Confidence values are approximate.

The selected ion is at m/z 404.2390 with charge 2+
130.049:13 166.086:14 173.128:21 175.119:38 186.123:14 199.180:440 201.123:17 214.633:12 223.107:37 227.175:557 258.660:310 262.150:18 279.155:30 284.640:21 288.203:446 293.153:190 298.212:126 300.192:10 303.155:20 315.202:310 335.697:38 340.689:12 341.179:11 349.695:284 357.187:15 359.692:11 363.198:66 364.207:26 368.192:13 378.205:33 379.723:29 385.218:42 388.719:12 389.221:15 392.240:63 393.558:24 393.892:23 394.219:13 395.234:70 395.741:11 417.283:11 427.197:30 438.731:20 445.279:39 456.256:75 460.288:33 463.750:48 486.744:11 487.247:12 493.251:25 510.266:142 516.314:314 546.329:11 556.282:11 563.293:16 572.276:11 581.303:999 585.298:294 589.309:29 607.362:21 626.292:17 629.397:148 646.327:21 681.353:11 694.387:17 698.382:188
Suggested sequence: LLAFTSR (confidence 99%)
Modifications: none; Elemental formula: C37H62N10O10; Calculated monoisotopic mass: 806.4650 Da; Matched intensity: 42%; Bonds covered: 6 of 6
Fragment assignments:
* 175.12 = y1
* 199.18 = a2
* 227.18 = b2
* 262.15 = y2
* 298.21 = b3
* 363.20 = y3
* 395.23 = precursor-18^2
* 417.28 = a4
* 445.28 = b4
* 510.27 = y4
* 546.33 = b5
* 563.29 = y5-18
* 581.30 = y5
* 694.39 = y6

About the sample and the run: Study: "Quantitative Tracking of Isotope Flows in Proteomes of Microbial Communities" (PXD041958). Sample details: organism: acid mine drainage microbial community; material: biofilm; time: time point 0; setting: laboratory bioreactor, 40 °C, aerobic. Peptides were generated by digestion with trypsin. The measurements used LTQ Orbitrap Velos as the mass spectrometer and CID for fragmentation.